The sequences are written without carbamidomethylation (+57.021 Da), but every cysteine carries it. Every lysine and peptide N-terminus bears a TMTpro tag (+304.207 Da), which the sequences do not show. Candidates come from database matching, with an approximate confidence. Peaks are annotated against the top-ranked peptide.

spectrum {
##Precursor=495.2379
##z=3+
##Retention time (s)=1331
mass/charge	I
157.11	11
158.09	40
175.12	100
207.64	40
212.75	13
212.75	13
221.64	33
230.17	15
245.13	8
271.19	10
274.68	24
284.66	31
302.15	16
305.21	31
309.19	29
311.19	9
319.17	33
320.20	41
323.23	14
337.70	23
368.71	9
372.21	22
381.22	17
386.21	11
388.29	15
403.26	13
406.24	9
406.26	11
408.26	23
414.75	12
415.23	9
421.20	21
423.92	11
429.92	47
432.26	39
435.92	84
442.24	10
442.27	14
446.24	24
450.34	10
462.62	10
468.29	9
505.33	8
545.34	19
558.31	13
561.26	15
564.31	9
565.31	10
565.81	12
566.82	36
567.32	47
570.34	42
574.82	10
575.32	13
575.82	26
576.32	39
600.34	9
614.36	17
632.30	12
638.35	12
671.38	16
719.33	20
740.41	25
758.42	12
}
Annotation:
175.12 y1
319.17 y3
432.26 y4
545.34 y5
157.11 y1-H2O
158.09 y1-NH3
245.13 y2-NH3
302.15 y3-NH3
415.23 y4-NH3
614.36 y6-H3PO4
671.38 y7-H3PO4
758.42 y8-H3PO4
309.19 b3-H3PO4++
337.70 b4-H3PO4++
421.20 b5-H3PO4++
305.21 whole tag
Call: S[Phospho]RSGS[Phospho]IIGSR, weak; SRS[Phospho]GS[Phospho]IIGSR, weak
The doubt is over which residue is modified.
From protein: Serine/arginine-rich splicing factor 7 (Srsf7, Q8BL97)
Measured neutral mass: 1482.692 Da

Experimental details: The specimen is from Mus musculus. Sample conditions: run type: fraction series; material: leukemia cells from xenograft; health: CRLF2-rearranged Ph-like B-cell acute lymphoblastic leukemia; treatment: ruxolitinib in vivo; extract: TiO2 phosphopeptide enrichment; mixed channels: ruxolitinib 0, 3, 7, 28, 56 days in two xenograft models; fraction: 7. The protein sample was treated with trypsin for digestion. Setup: Q Exactive HF, HCD.